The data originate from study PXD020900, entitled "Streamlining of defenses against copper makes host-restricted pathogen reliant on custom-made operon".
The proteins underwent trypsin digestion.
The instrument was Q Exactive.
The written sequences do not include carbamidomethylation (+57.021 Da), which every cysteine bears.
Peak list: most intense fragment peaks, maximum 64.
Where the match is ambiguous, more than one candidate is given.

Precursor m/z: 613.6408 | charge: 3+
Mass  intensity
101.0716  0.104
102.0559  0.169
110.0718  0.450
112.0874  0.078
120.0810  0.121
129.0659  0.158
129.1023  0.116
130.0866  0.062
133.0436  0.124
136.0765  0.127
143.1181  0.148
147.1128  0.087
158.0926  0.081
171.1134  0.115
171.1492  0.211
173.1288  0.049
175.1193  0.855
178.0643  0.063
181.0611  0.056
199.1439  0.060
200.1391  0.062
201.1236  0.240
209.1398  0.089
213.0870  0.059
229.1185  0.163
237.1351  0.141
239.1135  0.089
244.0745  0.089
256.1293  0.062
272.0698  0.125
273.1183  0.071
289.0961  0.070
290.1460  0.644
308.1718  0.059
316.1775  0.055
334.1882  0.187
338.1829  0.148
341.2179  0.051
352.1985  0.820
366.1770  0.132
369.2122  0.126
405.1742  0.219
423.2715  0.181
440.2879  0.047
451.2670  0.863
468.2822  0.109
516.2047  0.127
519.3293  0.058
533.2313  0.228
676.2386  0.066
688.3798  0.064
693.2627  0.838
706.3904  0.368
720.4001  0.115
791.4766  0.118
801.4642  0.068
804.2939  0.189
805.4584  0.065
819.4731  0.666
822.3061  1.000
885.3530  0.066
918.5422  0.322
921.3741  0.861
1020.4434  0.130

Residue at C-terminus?
Residue: arginine (R).

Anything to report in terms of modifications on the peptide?
No modifications to list.

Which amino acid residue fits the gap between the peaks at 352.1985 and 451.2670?
The step is 99.0685; valine (V) has residue mass 99.0684 and matches it.

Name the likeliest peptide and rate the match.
{"ITHVPTGLVVECQDDR": "99%"}

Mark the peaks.
* 175.1193 = y1
* 290.1460 = y2
* 405.1742 = y3
* 533.2313 = y4
* 693.2627 = y5
* 822.3061 = y6
* 921.3741 = y7
* 1020.4434 = y8
* 352.1985 = b3
* 451.2670 = b4
* 706.3904 = b7
* 819.4731 = b8
* 918.5422 = b9
* 158.0926 = y1-17
* 273.1183 = y2-17
* 516.2047 = y4-17
* 676.2386 = y5-17
* 804.2939 = y6-18
* 334.1882 = b3-18
* 688.3798 = b7-18
* 801.4642 = b8-18
* 423.2715 = a4
* 791.4766 = a8
* 143.1181 = internal GL-28
* 171.1134 = internal GL
* 171.1492 = internal VV-28
* 199.1439 = internal VV
* 201.1236 = internal VE-28
* 209.1398 = internal HV-28
* 229.1185 = internal VE
* 237.1351 = internal HV
* 239.1135 = internal TH
* 256.1293 = internal PTG
* 289.0961 = internal CQ
* 338.1829 = internal THV
* 369.2122 = internal PTGL
* 468.2822 = internal PTGLV
* 101.0716 = immonium Q
* 102.0559 = immonium E
* 110.0718 = immonium H
* 112.0874 = immonium R-17
* 133.0436 = immonium C(cam)

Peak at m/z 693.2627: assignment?
Peak m/z 693.2627 -> y5: the last 5 residues (CQDDR), charge 1+.

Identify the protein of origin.
Peptide chain release factor 1 (prfA, Q7WQE9), residues 246 to 261.